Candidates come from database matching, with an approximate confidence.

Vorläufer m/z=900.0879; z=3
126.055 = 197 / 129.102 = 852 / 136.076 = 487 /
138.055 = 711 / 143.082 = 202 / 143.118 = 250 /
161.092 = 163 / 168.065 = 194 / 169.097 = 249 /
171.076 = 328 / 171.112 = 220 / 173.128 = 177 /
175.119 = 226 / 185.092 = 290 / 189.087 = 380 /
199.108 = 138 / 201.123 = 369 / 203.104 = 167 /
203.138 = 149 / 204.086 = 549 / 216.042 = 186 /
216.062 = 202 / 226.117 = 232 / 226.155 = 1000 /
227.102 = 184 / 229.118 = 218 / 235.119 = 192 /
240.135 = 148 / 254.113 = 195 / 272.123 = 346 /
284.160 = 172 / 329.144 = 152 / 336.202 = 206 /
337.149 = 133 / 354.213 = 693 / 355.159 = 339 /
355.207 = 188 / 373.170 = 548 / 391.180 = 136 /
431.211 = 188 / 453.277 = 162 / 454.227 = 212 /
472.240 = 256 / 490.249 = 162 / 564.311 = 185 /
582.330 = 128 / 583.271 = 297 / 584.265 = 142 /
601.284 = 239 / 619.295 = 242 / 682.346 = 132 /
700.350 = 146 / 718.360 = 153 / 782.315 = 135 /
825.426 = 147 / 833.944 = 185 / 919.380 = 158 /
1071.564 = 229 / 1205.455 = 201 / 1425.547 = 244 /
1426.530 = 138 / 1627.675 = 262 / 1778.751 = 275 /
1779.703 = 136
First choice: STTTVEVPKQPPEEEEAHGGGDYGLA (0.90)
Precursor mass error: +0.5 ppm | Explained intensity: 31% | Observed mass: 2697.242 Da | Residues whose order the peaks leave open: S1-T2, P8-Q10, P11-G24, L25-A26
Fragment ions: 203.14 y2, 1627.68 y16, 189.09 b2, 391.18 b4, 490.25 b5, 619.30 b6, 718.36 b7, 1071.56 b10, 171.08 b2-H2O, 272.12 b3-H2O, 373.17 b4-H2O, 472.24 b5-H2O, 601.28 b6-H2O, 700.35 b7-H2O, 161.09 a2, 354.21 internal PKQ, 431.21 internal TTVE, 136.08 imm. Y

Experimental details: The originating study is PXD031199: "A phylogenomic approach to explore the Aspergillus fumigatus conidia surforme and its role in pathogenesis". Digestion protease: trypsin. Analysis was carried out on Q Exactive HF.